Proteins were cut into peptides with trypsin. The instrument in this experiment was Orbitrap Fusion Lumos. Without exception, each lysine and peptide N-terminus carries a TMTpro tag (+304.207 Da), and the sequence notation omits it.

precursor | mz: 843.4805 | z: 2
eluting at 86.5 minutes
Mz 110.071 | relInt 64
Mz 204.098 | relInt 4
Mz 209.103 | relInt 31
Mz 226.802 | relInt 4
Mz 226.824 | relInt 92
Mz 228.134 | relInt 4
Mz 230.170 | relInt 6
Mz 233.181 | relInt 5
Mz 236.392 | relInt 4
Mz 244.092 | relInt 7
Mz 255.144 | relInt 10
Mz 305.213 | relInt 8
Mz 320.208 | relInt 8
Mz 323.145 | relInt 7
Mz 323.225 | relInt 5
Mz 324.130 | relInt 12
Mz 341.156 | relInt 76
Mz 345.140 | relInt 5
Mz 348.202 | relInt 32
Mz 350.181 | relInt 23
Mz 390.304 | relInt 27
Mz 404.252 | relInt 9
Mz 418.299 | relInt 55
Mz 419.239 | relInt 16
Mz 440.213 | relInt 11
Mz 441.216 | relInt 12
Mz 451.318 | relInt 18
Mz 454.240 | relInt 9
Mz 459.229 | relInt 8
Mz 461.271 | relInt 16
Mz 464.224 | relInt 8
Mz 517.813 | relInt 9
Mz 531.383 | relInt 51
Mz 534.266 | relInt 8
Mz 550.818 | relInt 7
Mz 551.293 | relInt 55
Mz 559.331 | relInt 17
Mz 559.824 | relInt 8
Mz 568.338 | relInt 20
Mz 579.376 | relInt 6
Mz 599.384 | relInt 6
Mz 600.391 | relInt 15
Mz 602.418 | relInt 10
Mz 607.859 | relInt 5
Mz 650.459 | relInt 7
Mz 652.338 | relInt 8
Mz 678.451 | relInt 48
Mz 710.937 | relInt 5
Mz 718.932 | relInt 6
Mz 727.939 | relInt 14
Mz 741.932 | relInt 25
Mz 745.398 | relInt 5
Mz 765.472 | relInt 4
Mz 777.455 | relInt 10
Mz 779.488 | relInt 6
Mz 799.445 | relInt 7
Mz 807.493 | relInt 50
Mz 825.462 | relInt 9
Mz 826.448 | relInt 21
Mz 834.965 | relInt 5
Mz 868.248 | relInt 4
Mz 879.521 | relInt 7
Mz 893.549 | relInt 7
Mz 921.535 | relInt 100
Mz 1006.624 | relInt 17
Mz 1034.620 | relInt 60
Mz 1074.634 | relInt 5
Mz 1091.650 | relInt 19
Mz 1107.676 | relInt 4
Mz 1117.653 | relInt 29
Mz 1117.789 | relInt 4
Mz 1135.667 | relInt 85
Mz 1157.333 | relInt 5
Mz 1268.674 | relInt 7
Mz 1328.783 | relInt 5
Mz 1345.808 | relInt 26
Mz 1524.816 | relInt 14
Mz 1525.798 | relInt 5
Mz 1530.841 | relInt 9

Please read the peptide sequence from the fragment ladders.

With m/z 843.4805 and charge 2+, the precursor has a neutral mass of 1684.946 Da.

With water plus a proton (19.018) as the starting point, the y ladder from the C-terminus reads:
y2 204.098: +185.080 = maybe A + N, or G + Q; order not shown
y3 341.156: +137.058 = H
y4 454.240: +113.084 = L/I
y5 551.293: +97.053 = P
y6 652.338: +101.045 = T
y? 1268.674: +616.336 = a gap, left open
From the last y ion to the whole peptide (MH+): 417.28 = L/I with the terminal +304.21

Series: b; read from: N-terminus; start: a proton (1.007):
b1 418.299: +417.292 = L/I with the terminal +304.21
b2 531.383: +113.084 = L/I
b3 678.451: +147.068 = F
b4 807.493: +129.042 = E
b5 921.535: +114.042 = N
b6 1034.620: +113.085 = L/I
b7 1135.667: +101.047 = T
b9 1345.808: +210.141 = maybe L/I + P; order not shown
Remainder from the last b ion to MH+ minus water: 322.14 = a gap, left open

That gives LLFENLTPLH[gap 185.080]; these steps do not settle the rest. Mass does not tell L from I, so L stands for either.

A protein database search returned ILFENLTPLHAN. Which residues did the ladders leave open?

Gap 185.080 -> AN (185.080)
The peptide's calculated mass is 1684.947 Da.

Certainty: confident
Fragment matches: imm. H = 110.071 | y2 = 204.098 | internal HA = 209.103 | internal NL = 228.134 | internal EN = 244.092 | intact tag = 305.213 | y3-H2O = 323.145 | y3-NH3 = 324.130 | y3 = 341.156 | internal PLH = 348.202 | a1 = 390.304 | b1 = 418.299 | internal PLHA = 419.239 | y4 = 454.240 | b2 = 531.383 | y5-NH3 = 534.266 | y5 = 551.293 | a3 = 650.459 | y6 = 652.338 | b3 = 678.451 | b10 2+ = 741.932 | b11 2+ = 777.455 | b4 = 807.493 | parent-NH3 2+ = 834.965 | b5 = 921.535 | a6 = 1006.624 | b6 = 1034.620 | a7 = 1107.676 | b7-H2O = 1117.653 | b7 = 1135.667 | y11 = 1268.674 | b9-NH3 = 1328.783 | b9 = 1345.808